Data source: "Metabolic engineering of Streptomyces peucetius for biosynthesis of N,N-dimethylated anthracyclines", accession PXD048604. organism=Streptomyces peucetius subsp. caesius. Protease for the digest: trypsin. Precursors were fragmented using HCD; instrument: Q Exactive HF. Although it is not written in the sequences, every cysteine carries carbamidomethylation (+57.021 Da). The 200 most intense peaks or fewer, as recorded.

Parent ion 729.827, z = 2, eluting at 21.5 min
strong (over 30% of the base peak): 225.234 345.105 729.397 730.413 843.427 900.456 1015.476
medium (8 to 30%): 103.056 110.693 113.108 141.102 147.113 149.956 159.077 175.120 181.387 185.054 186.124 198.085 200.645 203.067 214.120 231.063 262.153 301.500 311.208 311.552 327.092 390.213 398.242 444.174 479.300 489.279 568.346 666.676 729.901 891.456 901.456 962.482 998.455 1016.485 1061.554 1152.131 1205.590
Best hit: DDNVDGPEQVQSR
Certainty: 99%
Molecular formula: C57H91N19O26; Theoretical neutral mass: 1457.6383 Da; Matched intensity: 56%; Bonds covered: 9 of 12; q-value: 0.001; Measured neutral mass: 1457.639 Da; Residues whose order the peaks leave open: P7-Q9
Ions assigned: 1015.476 y9; 900.456 y8; 345.105 b3; 843.427 y7; 1016.485 y9 iso1; 390.213 y3; 901.456 y8 iso1; 231.063 b2; 327.092 b3-H2O; 262.153 y2; 998.455 y9-NH3; 444.174 b4; 175.120 y1; 186.124 internal NV-CO; 489.279 y4; 203.067 a2; 214.120 internal NV